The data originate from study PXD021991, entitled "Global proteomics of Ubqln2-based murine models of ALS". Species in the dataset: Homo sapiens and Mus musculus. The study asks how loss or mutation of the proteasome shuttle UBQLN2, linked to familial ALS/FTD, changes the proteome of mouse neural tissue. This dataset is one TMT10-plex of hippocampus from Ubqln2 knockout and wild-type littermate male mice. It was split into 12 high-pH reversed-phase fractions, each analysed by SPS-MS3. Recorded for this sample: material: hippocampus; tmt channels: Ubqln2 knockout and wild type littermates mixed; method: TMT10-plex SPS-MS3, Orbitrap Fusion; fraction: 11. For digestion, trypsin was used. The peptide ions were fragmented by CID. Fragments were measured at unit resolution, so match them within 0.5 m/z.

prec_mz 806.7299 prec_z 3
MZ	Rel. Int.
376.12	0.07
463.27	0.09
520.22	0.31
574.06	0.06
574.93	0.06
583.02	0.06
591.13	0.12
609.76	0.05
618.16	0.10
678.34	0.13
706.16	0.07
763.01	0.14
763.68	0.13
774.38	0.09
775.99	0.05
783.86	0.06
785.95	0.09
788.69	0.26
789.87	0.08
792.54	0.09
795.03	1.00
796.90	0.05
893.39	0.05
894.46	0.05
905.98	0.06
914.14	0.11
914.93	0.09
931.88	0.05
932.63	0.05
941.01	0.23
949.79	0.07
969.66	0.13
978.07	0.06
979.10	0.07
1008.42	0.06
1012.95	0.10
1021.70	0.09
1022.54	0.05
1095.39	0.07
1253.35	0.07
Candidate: (tmt)-NSTSSTSNSSAGNTTNSAGSK(tmt) - secure, 99%
Modified residues: a TMT 6/10/11-plex tag on the N-terminus and a TMT 6/10/11-plex tag on K21
Calculated monoisotopic mass: 2417.1672 Da
Explained intensity: 51%
Protein: LIM domain-binding protein 2 (Ldb2, O55203)
Residues: 262-282
Neutral mass: 2417.168 Da
Residues whose order the peaks leave open: N1-S5, T6-S7, S10-A11, G12-T14
Fragment matches: 520.22 -> y3, 941.01 -> b18-H2O++, 763.01 -> y14++, 969.66 -> b19-H2O++, 763.68 -> b14++, 678.34 -> y5, 591.13 -> y4, 914.14 -> b17++, 1012.95 -> b20-H2O++, 618.16 -> b11-H2O++, 792.54 -> y6, 1021.70 -> b20++, 463.27 -> y2, 774.38 -> y6-H2O, 949.79 -> b18++, 1095.39 -> b9, 376.12 -> y1, 706.16 -> b5, 1253.35 -> b11, 1008.42 -> b8, 893.39 -> y7, 609.76 -> y11-H2O++